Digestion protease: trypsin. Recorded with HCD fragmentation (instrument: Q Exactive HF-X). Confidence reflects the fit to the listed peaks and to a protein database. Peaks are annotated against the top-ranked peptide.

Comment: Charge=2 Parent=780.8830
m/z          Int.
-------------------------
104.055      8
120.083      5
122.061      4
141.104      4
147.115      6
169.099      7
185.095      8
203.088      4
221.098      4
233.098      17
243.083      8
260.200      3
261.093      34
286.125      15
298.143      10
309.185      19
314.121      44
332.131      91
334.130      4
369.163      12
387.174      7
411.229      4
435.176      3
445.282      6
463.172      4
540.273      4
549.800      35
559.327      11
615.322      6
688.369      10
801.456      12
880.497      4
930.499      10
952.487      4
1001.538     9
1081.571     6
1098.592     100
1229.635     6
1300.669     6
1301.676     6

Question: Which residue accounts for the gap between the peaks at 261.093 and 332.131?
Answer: The two peaks differ by 71.038; this matches alanine (A), residue mass 71.037.

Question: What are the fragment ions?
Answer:
147.115  y(1) +K
260.200  y(2) +I
445.282  y(4) +GQ
559.327  y(5) +N
688.369  y(6) +E
801.456  y(7) +L
930.499  y(8) +E
1001.538  y(9) +A
1098.592  y(10) +P
549.800  y(10)²⁺
1229.635  y(11) +M
615.322  y(11)²⁺
1300.669  y(12) +A
261.093  b(2) +EM
332.131  b(3) +A
463.172  b(4) +M
1081.571  y(10)-NH3
243.083  b(2)-H2O
314.121  b(3)-H2O
233.098  a(2)
435.176  a(4)
141.104  int PA-CO
169.099  int PA
203.088  int MA
298.143  int PAE
334.130  int MAM
411.229  int PAEL
540.273  int PAELE
104.055  Imm-M
1301.676  y(12)+i

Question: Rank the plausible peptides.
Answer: EMAMPAELENGQIK
Estimated probability: 0.99